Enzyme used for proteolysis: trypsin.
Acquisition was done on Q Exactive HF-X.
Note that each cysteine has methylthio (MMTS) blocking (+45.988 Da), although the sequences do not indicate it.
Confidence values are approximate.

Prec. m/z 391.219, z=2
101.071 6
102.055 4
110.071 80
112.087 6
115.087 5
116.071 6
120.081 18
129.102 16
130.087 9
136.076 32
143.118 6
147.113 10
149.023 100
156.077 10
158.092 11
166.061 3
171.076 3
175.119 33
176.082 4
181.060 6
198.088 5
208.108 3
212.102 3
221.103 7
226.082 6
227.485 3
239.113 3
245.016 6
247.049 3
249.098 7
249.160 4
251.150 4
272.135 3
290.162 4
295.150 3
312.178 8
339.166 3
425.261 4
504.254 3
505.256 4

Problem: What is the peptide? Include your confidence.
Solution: AGDILHR (prob. 85%) or another sequence or form (prob. 15%)

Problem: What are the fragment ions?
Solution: 101.071 a2, 110.071 imm(H), 112.087 imm(R-NH3), 158.092 y1-NH3, 175.119 y1, 226.082 b3-H2O, 295.150 y2-NH3, 312.178 y2, 339.166 b4-H2O, 425.261 y3

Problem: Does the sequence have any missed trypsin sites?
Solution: It has none.

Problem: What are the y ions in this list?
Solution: y1, y2 and y3.

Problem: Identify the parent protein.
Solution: Protein RRP5 homolog (PDCD11, Q14690), residues 685 to 691.